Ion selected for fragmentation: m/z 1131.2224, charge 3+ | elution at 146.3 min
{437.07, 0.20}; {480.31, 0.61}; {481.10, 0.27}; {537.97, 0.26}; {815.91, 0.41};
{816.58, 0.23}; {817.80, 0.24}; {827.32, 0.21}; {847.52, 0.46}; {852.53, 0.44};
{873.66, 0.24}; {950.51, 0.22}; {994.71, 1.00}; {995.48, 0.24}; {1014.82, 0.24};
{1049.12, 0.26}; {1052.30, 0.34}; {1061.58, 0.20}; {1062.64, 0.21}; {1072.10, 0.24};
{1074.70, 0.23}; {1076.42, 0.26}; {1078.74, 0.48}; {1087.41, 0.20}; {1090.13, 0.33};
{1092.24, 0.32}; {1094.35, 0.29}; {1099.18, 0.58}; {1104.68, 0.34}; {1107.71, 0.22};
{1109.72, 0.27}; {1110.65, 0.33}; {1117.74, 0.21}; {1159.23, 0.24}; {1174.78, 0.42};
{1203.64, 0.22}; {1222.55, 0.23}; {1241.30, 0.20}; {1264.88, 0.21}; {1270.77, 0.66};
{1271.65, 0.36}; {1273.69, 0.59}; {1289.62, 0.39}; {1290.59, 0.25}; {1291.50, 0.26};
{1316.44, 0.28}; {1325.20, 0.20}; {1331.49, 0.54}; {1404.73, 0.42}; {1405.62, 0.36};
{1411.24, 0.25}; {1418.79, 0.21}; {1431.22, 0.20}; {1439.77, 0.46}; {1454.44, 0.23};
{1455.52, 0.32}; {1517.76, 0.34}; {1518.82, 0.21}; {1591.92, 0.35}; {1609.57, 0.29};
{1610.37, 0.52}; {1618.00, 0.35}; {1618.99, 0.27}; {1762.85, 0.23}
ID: [TMT6plex]-PSASC[Carbamidomethyl]DTLLDDIEDIVSQEDSK[TMT6plex]PQDR (99%)
Modifications: a TMT 6/10/11-plex tag on the N-terminus, carbamidomethylation on C5 and a TMT 6/10/11-plex tag on K22
Formula: C135[13C]8H233N35[15N]2O55S
Monoisotopic mass: 3390.6503 Da
Intensity explained: 39%
Bond coverage: 15 of 25
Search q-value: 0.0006
From protein: Threonylcarbamoyladenosine tRNA methylthiotransferase (CDKAL1, Q5VV42)
Position in protein: 2-27
Protein's organism: Homo sapiens
Observed mass: 3390.645 Da
Order not shown by the fragments: P1-A3, S4-D6, I12-E13, D14-V16, K22-D25
Peak assignments:
- 994.71: y15++
- 480.31: y6++
- 1331.49: y9
- 847.52: b6
- 1404.73: b11
- 1174.78: b9
- 815.91: y12++ or y19+++
- 1289.62: b10
- 1405.62: b11 13C
- 1052.30: y16++
- 1517.76: y11 or b12
- 1609.57: b25++
- 1109.72: y17++
- 537.97: y7++
- 1290.59: b10 13C
- 873.66: y13++
- 1222.55: y19++
- 1454.44: y23++
- 1074.70: y7
- 1203.64: y8
- 1418.79: y10
- 1061.58: b8
- 437.07: y5++

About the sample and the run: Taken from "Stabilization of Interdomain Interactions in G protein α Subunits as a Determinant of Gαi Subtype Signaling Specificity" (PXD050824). Sampled organism(s): Homo sapiens. Digestion was done with trypsin. Run on Orbitrap Fusion, fragmented with CID. MS2 resolution: low (0.5 m/z tolerance).